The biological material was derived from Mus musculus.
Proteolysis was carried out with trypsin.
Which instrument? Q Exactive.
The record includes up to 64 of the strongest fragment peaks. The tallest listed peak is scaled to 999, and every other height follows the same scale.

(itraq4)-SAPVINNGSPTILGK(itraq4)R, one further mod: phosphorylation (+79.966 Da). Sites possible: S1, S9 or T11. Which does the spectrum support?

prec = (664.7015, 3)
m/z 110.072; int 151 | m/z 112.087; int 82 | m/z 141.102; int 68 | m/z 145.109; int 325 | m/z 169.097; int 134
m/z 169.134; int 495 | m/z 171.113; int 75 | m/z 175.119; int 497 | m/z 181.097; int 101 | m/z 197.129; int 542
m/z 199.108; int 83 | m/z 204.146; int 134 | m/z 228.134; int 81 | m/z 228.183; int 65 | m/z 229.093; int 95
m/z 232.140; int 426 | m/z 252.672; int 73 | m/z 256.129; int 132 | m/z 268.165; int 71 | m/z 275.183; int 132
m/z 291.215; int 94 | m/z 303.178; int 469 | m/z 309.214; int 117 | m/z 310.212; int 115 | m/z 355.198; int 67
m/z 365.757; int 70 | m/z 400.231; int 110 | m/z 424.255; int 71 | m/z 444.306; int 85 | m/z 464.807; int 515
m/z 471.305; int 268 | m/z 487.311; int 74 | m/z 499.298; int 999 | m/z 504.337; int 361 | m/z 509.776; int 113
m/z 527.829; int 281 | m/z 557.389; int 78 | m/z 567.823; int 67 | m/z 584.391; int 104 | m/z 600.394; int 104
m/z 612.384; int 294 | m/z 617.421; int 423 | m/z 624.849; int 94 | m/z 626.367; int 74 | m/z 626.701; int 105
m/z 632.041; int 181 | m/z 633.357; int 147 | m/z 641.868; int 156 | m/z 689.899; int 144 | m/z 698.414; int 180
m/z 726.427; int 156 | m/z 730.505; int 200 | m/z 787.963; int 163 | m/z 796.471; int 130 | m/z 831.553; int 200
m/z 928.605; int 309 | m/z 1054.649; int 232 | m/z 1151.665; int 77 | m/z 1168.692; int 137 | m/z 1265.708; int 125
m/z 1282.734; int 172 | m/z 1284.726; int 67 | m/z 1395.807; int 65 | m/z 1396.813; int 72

S9 accounts for y7²⁺ at 464.807, y6 at 831.553 and y7 at 928.605, which T11 cannot do. The ions b1 at 232.140, b2 at 303.178 and b4 at 499.298 fit S9 and not S1. The peptide is (itraq4)-SAPVINNGS(ph)PTILGK(itraq4)R; the site is S9.

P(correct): 0.99
Labelled peaks:
175.12	y1
504.34	y3
252.67	y3²⁺
617.42	y4
309.21	y4²⁺
730.51	y5
365.76	y5²⁺
831.55	y6
928.61	y7
464.81	y7²⁺
232.14	b1
303.18	b2
400.23	b3
499.30	b4
612.38	b5
726.43	b6
487.31	y3-NH3
600.39	y4-NH3
1054.65	y9-H3PO4
527.83	y9-H3PO4²⁺
1168.69	y10-H3PO4
1282.73	y11-H3PO4
641.87	y11-H3PO4²⁺
1395.81	y12-H3PO4
698.41	y12-H3PO4²⁺
796.47	y14-H3PO4²⁺
204.15	a1
275.18	a2
471.31	a4
584.39	a5
632.04	p-H3PO4³⁺
141.10	AP-CO internal
169.10	AP internal
169.13	PV-CO internal
171.11	LG internal
181.10	PT-H2O internal
197.13	PV internal
199.11	PT internal
228.13	IN internal
229.09	NN internal
268.17	APV internal
310.21	PVI internal
424.26	PVIN internal
112.09	Imm-R-NH3
145.11	cleaved tag
1396.81	y12-H3PO4 iso1